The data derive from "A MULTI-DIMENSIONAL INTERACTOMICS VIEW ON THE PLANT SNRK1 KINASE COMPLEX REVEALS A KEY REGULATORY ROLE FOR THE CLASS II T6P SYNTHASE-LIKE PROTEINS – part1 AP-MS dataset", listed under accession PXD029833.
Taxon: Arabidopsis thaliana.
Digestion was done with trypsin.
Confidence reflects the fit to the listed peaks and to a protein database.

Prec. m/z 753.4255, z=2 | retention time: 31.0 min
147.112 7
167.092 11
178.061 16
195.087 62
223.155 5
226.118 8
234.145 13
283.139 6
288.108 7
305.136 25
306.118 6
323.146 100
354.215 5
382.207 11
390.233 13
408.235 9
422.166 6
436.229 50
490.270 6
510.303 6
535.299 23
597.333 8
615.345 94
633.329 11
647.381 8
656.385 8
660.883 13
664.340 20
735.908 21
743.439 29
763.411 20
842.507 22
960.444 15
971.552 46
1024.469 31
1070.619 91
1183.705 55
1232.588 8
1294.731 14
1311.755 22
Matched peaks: {"147.112": "y1", "234.145": "y2", "390.233": "y4", "615.345": "y6", "743.439": "y7", "842.507": "y8", "971.552": "y9", "1070.619": "y10", "1183.705": "y11", "1311.755": "y12", "656.385": "y12^2", "195.087": "b2", "323.146": "b3", "436.229": "b4", "535.299": "b5", "664.340": "b6", "763.411": "b7", "382.207": "b7^2", "597.333": "y6-18", "1294.731": "y12-17", "647.381": "y12-18^2", "305.136": "b3-18", "306.118": "b3-17", "167.092": "a2", "408.235": "a4", "226.118": "internal-PQ", "283.139": "internal-PQG", "354.215": "internal-KPQ"}
Peptide: GHQIVEVKPQGVSK 0.99
PTMs: none; Chemical formula: C66H112N20O20; Theoretical neutral mass: 1504.8362 Da; Backbone bonds with an ion: 10 of 13; Order not fixed by the main ion series: G1-H2, P9-Q10, G11-V12